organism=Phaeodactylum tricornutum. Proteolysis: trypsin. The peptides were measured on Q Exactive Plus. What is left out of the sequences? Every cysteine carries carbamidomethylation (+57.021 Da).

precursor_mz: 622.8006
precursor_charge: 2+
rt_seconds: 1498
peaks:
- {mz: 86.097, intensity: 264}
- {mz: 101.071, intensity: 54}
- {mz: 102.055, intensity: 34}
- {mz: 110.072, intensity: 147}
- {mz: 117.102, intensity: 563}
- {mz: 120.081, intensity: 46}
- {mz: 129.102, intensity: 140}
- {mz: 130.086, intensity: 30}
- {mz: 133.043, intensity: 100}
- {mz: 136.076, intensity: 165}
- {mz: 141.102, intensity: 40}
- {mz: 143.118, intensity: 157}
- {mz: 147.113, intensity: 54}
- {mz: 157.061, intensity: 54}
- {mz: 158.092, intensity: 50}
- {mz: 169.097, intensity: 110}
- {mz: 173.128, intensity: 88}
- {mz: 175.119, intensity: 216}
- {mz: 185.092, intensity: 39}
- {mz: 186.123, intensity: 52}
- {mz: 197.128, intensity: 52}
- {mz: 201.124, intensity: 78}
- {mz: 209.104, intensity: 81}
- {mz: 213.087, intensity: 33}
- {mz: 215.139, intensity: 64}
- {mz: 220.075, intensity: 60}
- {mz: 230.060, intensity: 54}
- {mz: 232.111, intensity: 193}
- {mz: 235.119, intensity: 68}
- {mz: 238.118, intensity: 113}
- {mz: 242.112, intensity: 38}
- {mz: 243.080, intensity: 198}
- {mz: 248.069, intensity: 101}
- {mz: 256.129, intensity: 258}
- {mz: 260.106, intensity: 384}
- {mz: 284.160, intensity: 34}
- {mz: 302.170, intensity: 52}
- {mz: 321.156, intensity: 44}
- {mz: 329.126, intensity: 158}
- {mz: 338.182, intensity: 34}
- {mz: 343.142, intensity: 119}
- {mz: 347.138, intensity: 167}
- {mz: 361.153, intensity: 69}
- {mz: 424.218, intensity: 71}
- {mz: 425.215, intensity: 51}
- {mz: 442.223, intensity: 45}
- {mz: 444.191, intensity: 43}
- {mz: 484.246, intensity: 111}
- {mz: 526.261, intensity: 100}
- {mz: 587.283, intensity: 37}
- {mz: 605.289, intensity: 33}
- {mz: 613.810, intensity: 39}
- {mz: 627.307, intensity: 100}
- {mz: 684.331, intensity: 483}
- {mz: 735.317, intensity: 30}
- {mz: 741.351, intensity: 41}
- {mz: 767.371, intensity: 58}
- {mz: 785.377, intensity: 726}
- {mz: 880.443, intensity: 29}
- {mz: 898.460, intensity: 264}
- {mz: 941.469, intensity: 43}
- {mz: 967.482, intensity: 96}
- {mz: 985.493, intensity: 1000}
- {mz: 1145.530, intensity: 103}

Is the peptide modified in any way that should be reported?
No modifications to list.

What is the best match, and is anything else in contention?
VCSLTGTTSYR (prob. 99%)

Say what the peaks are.
L/I immonium 86.097; C(cam) immonium 133.043; Y immonium 136.076; y1-NH3 158.092; int. SL-CO 173.128; y1 175.119; int. LT-H2O 197.128; int. SL 201.124; int. LT 215.139; int. CS-CO 220.075; int. CS-H2O 230.060; a2 232.111; int. CS 248.069; b2 260.106; int. SLT-H2O 284.160; int. SLT 302.170; y2-NH3 321.156; b3-H2O 329.126; y2 338.182; int. CSL-H2O 343.142; b3 347.138; int. CSL 361.153; y3 425.215; y9-H2O(2+) 484.246; y4 526.261; y5 627.307; y6 684.331; y7-H2O 767.371; y7 785.377; y8-H2O 880.443; y8 898.460; y9-H2O 967.482; y9 985.493; y10 1145.530

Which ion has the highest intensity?
mz=985.493; ion=y9; description=the last 9 residues (SLTGTTSYR), charge 1+

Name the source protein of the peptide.
Amino acid transporter transmembrane domain-containing protein (PHATRDRAFT_50146, B7GD40), residues 238 to 248.